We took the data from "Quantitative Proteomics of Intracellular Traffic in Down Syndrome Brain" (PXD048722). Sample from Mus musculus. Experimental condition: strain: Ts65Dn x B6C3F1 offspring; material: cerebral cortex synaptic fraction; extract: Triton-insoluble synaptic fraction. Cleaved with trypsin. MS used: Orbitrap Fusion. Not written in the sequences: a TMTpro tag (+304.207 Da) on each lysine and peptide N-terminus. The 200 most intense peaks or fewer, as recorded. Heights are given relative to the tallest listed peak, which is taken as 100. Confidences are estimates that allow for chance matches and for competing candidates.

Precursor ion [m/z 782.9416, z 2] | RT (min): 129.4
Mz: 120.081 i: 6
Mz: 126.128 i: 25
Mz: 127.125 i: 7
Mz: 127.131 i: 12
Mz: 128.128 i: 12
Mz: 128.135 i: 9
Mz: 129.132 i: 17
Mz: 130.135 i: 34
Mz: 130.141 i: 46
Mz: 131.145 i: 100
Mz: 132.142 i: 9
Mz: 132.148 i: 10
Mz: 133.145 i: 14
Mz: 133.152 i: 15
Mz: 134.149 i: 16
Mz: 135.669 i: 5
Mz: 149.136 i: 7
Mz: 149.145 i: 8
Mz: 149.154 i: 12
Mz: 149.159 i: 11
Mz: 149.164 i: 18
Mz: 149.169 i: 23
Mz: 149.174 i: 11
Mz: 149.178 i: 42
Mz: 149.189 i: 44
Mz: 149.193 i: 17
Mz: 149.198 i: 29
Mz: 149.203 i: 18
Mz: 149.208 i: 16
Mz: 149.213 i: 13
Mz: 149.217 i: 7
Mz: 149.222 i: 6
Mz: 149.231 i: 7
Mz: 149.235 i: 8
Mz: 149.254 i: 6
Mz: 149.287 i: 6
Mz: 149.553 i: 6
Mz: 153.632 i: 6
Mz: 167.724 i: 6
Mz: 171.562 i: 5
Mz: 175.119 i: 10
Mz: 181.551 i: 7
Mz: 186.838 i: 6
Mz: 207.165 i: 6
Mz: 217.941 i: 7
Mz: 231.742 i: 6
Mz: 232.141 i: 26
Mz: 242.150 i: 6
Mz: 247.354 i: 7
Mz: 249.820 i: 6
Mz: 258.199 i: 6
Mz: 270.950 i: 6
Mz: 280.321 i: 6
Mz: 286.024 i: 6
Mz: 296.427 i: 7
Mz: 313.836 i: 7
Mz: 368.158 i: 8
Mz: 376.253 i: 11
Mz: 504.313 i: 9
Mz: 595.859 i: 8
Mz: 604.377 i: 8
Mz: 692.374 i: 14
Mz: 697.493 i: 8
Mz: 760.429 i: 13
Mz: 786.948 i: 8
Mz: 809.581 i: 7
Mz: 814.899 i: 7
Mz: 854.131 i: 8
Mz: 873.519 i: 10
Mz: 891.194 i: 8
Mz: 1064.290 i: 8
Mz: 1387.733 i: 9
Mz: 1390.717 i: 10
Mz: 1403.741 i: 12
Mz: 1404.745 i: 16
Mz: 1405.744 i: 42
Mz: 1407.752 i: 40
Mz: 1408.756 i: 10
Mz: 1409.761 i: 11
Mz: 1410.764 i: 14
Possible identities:
  AQQQLAFLEGR - 0.90
Chemical formula: C63[13C]7H114N18[15N]2O20
Calculated mass: 1563.8694 Da
Intensity explained: 40%
Backbone bonds with an ion: 6 of 10
Protein match: Coiled-coil and C2 domain-containing protein 1A (Cc2d1a, Q8K1A6)
Protein positions: 483-493
Organism: Mus musculus
Measured neutral mass: 1563.869 Da
Order not shown by the fragments: A6-E9
What each peak is: 175.119 is y1 +R | 232.141 is y2 +G | 692.374 is y6 | 376.253 is b1 +A | 504.313 is b2 +Q | 760.429 is b4 +QQ | 873.519 is b5 +L | 604.377 is a3 | 120.081 is immonium F | 126.128 is reporter | 127.125 is reporter | 127.131 is reporter | 128.128 is reporter | 128.135 is reporter | 129.132 is reporter | 130.135 is reporter | 130.141 is reporter | 131.145 is reporter | 132.142 is reporter | 132.148 is reporter | 133.145 is reporter | 133.152 is reporter | 134.149 is reporter